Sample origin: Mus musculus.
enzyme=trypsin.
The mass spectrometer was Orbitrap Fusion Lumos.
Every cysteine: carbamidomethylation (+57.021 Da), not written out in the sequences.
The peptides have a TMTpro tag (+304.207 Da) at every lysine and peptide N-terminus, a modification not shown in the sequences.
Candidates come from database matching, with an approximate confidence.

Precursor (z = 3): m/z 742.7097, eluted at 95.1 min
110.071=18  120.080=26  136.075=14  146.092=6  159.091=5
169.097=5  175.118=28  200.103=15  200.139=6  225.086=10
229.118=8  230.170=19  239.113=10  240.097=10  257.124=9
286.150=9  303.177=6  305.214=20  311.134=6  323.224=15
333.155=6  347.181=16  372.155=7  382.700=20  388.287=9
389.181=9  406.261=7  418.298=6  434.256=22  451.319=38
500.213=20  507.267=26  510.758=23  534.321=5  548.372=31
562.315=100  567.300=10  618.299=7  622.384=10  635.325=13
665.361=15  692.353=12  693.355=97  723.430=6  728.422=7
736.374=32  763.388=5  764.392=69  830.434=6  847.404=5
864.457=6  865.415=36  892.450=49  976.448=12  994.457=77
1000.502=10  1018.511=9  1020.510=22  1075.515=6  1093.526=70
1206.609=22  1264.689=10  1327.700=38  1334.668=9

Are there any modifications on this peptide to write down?
Negative.

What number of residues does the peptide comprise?
16 residues.

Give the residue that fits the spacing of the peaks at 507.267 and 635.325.
Measured gap 128.058 versus residue mass 128.059: a match to glutamine (Q).

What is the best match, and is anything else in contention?
EQMAQQLVEETQGFQR, high, 99%

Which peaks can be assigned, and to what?
| m/z | ion |
|---|---|
| 120.080 | immonium F |
| 175.118 | y1 |
| 200.103 | int. AQ |
| 229.118 | int. VE |
| 257.124 | int. QQ |
| 286.150 | y2-NH3 |
| 303.177 | y2 |
| 305.214 | cleaved tag |
| 333.155 | int. QGF |
| 406.261 | a1 |
| 434.256 | b1 |
| 507.267 | y4 |
| 534.321 | a2 |
| 562.315 | b2 |
| 618.299 | y5-NH3 |
| 635.325 | y5 |
| 665.361 | a3 |
| 693.355 | b3 |
| 736.374 | y6 |
| 764.392 | b4 |
| 847.404 | y7-H2O |
| 864.457 | a5 |
| 865.415 | y7 |
| 892.450 | b5 |
| 976.448 | y8-H2O |
| 994.457 | y8 |
| 1020.510 | b6 |
| 1075.515 | y9-H2O |
| 1093.526 | y9 |
| 1206.609 | y10 |
| 1334.668 | y11 |